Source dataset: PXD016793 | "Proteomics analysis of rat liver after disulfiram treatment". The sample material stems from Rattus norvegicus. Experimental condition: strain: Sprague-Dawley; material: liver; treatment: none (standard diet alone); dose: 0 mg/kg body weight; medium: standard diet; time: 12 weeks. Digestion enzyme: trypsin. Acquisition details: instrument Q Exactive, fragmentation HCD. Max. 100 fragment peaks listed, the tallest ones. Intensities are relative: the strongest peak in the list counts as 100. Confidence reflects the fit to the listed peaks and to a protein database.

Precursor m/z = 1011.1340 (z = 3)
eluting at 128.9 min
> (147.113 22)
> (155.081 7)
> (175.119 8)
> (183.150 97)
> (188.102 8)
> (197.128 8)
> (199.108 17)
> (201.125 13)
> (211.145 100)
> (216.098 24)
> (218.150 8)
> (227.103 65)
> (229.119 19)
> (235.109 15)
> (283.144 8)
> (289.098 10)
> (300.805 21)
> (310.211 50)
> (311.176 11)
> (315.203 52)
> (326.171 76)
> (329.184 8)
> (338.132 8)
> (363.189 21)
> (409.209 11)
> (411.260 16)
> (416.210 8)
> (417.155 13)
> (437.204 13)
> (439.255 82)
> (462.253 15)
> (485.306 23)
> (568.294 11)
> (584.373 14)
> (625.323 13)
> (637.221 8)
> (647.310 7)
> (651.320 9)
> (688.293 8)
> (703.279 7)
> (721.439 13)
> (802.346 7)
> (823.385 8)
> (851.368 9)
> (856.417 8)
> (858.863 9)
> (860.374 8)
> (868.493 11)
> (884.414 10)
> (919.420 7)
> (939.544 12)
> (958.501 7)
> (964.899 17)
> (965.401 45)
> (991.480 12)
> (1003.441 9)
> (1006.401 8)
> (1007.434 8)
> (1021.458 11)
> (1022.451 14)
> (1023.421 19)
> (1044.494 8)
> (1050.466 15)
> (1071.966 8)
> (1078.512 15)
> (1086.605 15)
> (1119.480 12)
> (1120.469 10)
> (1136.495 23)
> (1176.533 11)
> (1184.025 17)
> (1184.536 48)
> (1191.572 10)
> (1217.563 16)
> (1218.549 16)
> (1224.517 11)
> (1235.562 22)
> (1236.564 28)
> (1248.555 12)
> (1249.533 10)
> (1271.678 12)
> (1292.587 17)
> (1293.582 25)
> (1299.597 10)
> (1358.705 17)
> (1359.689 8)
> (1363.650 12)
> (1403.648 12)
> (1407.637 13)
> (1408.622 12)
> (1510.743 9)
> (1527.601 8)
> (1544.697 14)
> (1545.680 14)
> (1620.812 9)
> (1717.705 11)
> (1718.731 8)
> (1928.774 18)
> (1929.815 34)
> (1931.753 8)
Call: NTLSLMHSC(+57.02)GM(+15.99)YDFSGQFAFHVGLPAK - 60% / NTLSLM(+15.99)HSC(+57.02)GMYDFSGQFAFHVGLPAK - 35%
What each peak is (top candidate): 147.113 = y1, 218.150 = y2, 315.203 = y3, 485.306 = y5, 584.373 = y6, 721.439 = y7, 868.493 = y8, 939.544 = y9, 1086.605 = y10, 1271.678 = y12, 1358.705 = y13, 1620.812 = y15, 216.098 = b2, 329.184 = b3, 416.210 = b4, 884.414 = b8, 1224.517 = b21(2+), 1407.637 = b25(2+), 201.125 = y2-NH3, 411.260 = y4-NH3, 1299.597 = y23-H2O(2+), 311.176 = b3-H2O, 1928.774 = b17-NH3, 964.899 = b17-NH3(2+), 188.102 = a2